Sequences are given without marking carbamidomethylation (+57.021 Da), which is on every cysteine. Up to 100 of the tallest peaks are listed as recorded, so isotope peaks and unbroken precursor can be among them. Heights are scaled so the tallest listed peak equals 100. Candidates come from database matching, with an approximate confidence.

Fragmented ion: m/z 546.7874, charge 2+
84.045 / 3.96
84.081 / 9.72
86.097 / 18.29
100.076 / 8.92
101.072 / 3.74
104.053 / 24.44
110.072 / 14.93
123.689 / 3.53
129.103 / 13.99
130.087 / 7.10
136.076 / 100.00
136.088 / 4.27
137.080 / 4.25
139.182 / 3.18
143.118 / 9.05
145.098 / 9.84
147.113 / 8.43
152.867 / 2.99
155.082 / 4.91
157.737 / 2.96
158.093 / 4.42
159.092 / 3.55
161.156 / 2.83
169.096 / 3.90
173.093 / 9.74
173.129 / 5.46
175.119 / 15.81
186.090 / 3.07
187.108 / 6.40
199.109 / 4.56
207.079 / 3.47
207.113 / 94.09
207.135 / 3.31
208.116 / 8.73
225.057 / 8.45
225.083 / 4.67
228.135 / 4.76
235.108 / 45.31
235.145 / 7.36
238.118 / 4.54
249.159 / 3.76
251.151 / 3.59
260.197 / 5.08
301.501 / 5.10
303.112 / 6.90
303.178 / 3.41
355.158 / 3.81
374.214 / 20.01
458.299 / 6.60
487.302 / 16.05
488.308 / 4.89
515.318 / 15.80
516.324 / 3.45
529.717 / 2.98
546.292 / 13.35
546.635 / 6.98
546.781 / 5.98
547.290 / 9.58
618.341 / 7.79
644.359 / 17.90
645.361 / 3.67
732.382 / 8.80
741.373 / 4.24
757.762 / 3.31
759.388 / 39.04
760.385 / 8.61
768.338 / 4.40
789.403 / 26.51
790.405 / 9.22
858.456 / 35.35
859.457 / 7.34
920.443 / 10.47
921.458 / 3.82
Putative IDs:
- AYVDEGPTLK, highly likely, 90%
PTMs: none
Precursor error: +9.5 ppm
Intensity explained: 58%
Backbone bonds with an ion: 7 of 9
Taxon: Streptomyces peucetius
Observed mass: 1091.560 Da
Cleavage: one end was not made by the enzyme
Order not shown by the fragments: A1-Y2, P7-T8
Peak annotations: {"84.045": "Imm-E-H2O", "84.081": "Imm-K-NH3", "86.097": "Imm-L/I", "129.103": "y1-H2O", "130.087": "y1-NH3", "136.076": "Imm-Y", "137.080": "Imm-Y M+1", "147.113": "y1", "155.082": "int. GP", "199.109": "int. PT", "207.113": "a2", "208.116": "a2 M+1", "235.108": "b2", "249.159": "y5-H2O++", "260.197": "y2", "458.299": "y4", "515.318": "y5", "516.324": "y5 M+1", "546.781": "parent++", "644.359": "y6", "645.361": "y6 M+1", "741.373": "y7-H2O", "759.388": "y7", "760.385": "y7 M+1", "858.456": "y8", "859.457": "y8 M+1"}

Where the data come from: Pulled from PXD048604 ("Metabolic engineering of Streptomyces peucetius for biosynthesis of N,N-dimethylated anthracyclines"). The sample originates from Streptomyces peucetius subsp. caesius. Proteins were cut into peptides with trypsin. Peptides were fragmented with HCD and the spectra were recorded on Q Exactive HF.